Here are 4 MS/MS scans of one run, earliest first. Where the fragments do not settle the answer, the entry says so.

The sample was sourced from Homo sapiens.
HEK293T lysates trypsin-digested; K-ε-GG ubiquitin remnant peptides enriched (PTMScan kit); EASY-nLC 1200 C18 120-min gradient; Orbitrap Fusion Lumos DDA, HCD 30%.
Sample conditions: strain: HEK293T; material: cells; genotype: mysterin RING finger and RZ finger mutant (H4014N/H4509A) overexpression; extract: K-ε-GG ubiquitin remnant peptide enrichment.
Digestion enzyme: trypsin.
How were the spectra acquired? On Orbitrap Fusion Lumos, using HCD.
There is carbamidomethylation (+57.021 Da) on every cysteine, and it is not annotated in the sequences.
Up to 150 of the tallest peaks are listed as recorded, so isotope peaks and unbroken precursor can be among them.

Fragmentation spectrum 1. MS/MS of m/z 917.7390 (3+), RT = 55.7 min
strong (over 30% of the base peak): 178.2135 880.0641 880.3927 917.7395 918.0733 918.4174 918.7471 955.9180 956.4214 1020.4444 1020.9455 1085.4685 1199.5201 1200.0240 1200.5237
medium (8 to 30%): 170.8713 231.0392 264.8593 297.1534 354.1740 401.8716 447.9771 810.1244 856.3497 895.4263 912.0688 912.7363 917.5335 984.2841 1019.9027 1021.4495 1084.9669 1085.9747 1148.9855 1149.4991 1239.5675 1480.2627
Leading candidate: [Gln->pyro-Glu]-QK[GG]TQEEGEERAESEQEAYLRED (probable)
Chemical formula: C111H171N33O49
Explained intensity: 61%
Order not fixed by the main ion series: Q1-K2, G7-E12, S13-Q15, E16-D22
Explained peaks: 895.4263 y7, 1239.5675 y10, 955.9180 y16^2, 1020.4444 y17^2, 1084.9669 y18^2, 1148.9855 y19^2, 1199.5201 y20^2, 354.1740 b2, 856.3497 b14-NH3^2, 912.0688 parent-NH3^3, 917.7395 parent^3, 918.0733 parent^3 M+1, 956.4214 y16^2 M+1, 1020.9455 y17^2 M+1, 1021.4495 y17^2 M+2, 1085.4685 y18^2 M+1, 1085.9747 y18^2 M+2, 1200.0240 y20^2 M+1, 1200.5237 y20^2 M+2

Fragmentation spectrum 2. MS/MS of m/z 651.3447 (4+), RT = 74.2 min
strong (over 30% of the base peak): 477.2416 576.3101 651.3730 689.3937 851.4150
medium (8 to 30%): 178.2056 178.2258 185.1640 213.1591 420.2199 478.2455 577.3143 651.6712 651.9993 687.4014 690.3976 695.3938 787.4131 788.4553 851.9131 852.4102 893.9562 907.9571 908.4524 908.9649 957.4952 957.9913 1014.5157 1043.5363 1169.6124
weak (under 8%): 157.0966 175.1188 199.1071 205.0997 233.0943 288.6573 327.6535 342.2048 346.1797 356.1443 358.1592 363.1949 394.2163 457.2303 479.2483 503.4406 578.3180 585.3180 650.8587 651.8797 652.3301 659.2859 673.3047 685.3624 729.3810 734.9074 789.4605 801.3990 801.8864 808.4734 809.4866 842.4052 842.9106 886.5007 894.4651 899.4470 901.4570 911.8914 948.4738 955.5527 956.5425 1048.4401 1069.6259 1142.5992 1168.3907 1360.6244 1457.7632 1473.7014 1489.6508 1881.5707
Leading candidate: VLEDSDLK[GG]KSDIDEIVLVGGSTR (uncertain); alternatively VLEDSDLKK[GG]SDIDEIVLVGGSTR (uncertain)
Positional isomers that this scan does not fully resolve.
Explained peaks under the best match: 175.1188 y1, 363.1949 y3, 420.2199 y4, 477.2416 y5, 576.3101 y6, 288.6573 y6^2, 689.3937 y7, 788.4553 y8, 213.1591 b2, 342.2048 b3, 457.2303 b4, 659.2859 b6, 1014.5157 b8, 1142.5992 b9, 1457.7632 b12, 729.3810 b12^2, 851.4150 b14^2, 907.9571 b15^2, 957.4952 b16^2, 842.4052 b14-H2O^2, 899.4470 b15-NH3^2, 948.4738 b16-H2O^2, 185.1640 a2, 157.0966 int VG, 358.1592 int LED, 478.2455 y5 M+1, 479.2483 y5 M+2, 577.3143 y6 M+1, 578.3180 y6 M+2, 690.3976 y7 M+1, 789.4605 y8 M+1, 842.9106 b14-H2O^2 M+1, 851.9131 b14^2 M+1, 852.4102 b14^2 M+2, 908.4524 b15^2 M+1, 957.9913 b16^2 M+1

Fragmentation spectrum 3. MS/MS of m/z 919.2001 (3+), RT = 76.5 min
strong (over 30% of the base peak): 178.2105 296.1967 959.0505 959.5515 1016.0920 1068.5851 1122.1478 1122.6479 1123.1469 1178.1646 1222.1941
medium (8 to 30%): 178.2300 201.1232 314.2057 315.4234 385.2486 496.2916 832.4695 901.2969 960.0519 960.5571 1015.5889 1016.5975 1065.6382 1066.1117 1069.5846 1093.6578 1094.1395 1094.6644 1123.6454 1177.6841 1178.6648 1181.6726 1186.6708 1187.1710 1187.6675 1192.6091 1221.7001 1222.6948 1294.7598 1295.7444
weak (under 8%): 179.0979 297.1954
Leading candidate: VTIAQGGVLPNIQAVLLPKK[GG]TESHK (uncertain); alternatively VTIAQGGVLPNIQAVLLPK[GG]KTESHK (uncertain)
Positional isomers that this scan does not fully resolve.
Explained peaks under the best match: 1068.5851 y8, 1181.6726 y9, 1294.7598 y10, 959.0505 y16^2, 1015.5889 y17^2, 1093.6578 y19^2, 1122.1478 y20^2, 1221.7001 y22^2, 201.1232 b2, 314.2057 b3, 385.2486 b4, 1177.6841 y21-NH3^2, 296.1967 b3-H2O, 959.5515 y16^2 M+1, 960.0519 y16^2 M+2, 960.5571 y16^2 M+3, 1016.0920 y17^2 M+1, 1016.5975 y17^2 M+2, 1069.5846 y8 M+1, 1122.6479 y20^2 M+1, 1123.1469 y20^2 M+2, 1123.6454 y20^2 M+3

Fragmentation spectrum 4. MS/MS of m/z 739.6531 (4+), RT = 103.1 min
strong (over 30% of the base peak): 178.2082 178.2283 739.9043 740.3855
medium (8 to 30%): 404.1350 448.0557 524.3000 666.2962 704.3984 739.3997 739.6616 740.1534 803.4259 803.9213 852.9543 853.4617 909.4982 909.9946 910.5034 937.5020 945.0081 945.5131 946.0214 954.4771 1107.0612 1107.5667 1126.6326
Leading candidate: KGIYEIYSLALVTWRDCLFRPLNK (probable)
Chemical formula: C138H215N35O35S
Explained intensity: 37%
Order not fixed by the main ion series: K1-I6, Y7-S8, T13-D16, C17-K24
Explained peaks: 524.3000 y8^2, 803.4259 y12^2, 852.9543 y13^2, 909.4982 y14^2, 945.0081 y15^2, 704.3984 b6, 954.4771 b8, 803.9213 y12^2 M+1, 853.4617 y13^2 M+1, 909.9946 y14^2 M+1, 910.5034 y14^2 M+2, 945.5131 y15^2 M+1, 946.0214 y15^2 M+2